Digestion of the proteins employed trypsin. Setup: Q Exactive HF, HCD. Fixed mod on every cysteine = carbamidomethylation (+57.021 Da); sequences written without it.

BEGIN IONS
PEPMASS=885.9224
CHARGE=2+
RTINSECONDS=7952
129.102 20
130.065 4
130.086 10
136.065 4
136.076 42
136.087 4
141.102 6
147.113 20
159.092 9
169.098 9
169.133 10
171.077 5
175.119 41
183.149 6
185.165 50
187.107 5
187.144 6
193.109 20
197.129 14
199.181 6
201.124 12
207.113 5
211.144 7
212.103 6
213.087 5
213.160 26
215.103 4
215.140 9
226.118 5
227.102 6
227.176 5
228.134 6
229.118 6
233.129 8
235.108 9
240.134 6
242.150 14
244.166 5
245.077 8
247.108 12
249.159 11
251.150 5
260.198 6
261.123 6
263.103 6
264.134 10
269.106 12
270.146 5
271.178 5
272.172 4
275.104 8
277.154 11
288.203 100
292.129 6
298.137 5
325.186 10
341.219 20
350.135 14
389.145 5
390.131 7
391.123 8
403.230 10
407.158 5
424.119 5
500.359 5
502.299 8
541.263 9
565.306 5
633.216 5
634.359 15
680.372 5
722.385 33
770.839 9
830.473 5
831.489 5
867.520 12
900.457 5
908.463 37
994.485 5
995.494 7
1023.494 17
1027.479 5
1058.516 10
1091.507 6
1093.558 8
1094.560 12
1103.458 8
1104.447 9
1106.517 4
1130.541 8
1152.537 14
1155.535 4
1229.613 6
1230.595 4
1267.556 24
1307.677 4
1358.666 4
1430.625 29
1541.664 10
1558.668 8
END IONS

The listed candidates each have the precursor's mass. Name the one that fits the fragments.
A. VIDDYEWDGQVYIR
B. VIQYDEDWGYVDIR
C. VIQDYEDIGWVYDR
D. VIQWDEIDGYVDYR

Answer B: VIQYDEDWGYVDIR.

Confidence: firm
Peak labels: 136.08 -> Y immonium; 159.09 -> W immonium; 175.12 -> y1; 185.17 -> a2; 187.11 -> int VD-CO; 201.12 -> int DI-CO; 213.16 -> b2; 215.10 -> int VD; 229.12 -> int DI; 242.15 -> int IQ; 245.08 -> int DE; 264.13 -> int QY-CO; 271.18 -> y2-NH3; 288.20 -> y2; 292.13 -> int QY; 341.22 -> b3; 403.23 -> y3; 407.16 -> int QYD; 502.30 -> y4; 722.39 -> y6; 770.84 -> y12-H2O++; 908.46 -> y7; 1023.49 -> y8; 1152.54 -> y9; 1267.56 -> y10; 1430.63 -> y11; 1541.66 -> y12-NH3; 1558.67 -> y12